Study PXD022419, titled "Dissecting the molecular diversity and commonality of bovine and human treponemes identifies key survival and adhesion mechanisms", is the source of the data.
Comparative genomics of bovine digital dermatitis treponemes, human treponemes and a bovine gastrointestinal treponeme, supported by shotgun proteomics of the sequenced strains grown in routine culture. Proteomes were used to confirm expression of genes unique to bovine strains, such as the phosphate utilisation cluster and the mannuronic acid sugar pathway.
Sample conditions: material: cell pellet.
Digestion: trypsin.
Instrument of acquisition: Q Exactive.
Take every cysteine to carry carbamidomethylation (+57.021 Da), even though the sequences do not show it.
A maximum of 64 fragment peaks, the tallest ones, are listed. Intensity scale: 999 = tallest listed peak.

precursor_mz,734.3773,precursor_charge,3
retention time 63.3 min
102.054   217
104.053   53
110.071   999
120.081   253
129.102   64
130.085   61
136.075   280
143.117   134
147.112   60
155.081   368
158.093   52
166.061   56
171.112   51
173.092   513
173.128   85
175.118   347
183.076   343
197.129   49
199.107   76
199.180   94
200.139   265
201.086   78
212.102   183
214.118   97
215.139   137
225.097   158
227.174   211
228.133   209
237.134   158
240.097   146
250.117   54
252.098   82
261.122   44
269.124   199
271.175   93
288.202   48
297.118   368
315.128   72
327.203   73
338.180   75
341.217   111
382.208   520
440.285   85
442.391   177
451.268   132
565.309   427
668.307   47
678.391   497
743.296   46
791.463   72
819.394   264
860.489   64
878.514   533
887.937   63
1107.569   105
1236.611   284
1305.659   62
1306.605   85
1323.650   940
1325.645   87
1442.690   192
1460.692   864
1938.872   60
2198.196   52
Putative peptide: EAGGILTVHSENDSLINYLR [99%]
Intensity explained: 75%; Backbone bonds with an ion: 13 of 19; Precursor neutral mass: 2200.110 Da; Order taken from the database: E1-A2, I5-V8, N12-D13
Interpreted peaks:
mz,ion
110.071,imm. H
1323.650,y11
1460.692,y12
878.514,y7
173.092,a2
678.391,y5
565.309,y4
297.118,b4-H2O
175.118,y1
183.076,b2-H2O
1236.611,y10
136.075,imm. Y
200.139,internal IN-CO
102.054,a1
227.174,internal IL
228.133,internal IN
1442.690,y12-H2O
225.097,internal HS
237.134,internal VH
240.097,b3-H2O
215.139,internal LT
143.117,internal GI-CO
451.268,y3
341.217,internal LIN
1107.569,y9
199.180,internal IL-CO
271.175,y2-NH3
1306.605,b13-NH3
201.086,b2
338.180,internal TVH
791.463,y6
315.128,b4
860.489,y7-H2O
1305.659,y11-H2O
158.093,y1-NH3
171.112,internal GI
197.129,internal LT-H2O
288.202,y2